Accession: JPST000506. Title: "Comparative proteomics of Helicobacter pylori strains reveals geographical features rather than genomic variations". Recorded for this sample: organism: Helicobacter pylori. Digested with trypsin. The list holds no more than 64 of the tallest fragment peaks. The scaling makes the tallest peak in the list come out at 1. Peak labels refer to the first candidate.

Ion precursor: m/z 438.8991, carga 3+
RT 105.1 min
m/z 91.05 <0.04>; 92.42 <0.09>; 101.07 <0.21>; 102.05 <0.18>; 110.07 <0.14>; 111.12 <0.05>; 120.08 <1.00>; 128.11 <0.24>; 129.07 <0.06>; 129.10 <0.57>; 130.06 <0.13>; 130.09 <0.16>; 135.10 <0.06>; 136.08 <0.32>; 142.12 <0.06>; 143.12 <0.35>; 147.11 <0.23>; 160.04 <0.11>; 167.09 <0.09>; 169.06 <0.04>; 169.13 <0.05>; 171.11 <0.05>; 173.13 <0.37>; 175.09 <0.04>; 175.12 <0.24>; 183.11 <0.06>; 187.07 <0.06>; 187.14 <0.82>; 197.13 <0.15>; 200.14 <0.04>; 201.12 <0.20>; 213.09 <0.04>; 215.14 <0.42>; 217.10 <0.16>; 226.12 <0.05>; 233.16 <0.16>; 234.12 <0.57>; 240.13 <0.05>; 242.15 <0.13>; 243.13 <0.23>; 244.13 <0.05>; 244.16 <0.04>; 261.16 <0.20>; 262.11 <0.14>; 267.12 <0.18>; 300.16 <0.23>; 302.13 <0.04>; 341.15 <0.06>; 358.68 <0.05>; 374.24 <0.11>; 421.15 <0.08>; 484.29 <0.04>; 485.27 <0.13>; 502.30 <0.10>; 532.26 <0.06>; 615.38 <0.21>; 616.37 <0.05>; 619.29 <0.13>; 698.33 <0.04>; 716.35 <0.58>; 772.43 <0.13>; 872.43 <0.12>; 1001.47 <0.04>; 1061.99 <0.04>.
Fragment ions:
102.05	E immonium
110.07	H immonium
136.08	Y immonium
173.13	a(2)
175.12	y(1)
183.11	b(2)-18
201.12	b(2)
300.16	int. LEG
358.68	y(5)^2
532.26	y(3)
619.29	y(4)
698.33	y(5)-18
716.35	y(5)
872.43	y(7)
1001.47	y(8)
Peptide: VTLEGVPSYH[+57.0215]R
Assignment confidence: more likely than not, 75%
Measured neutral mass: 1313.675 Da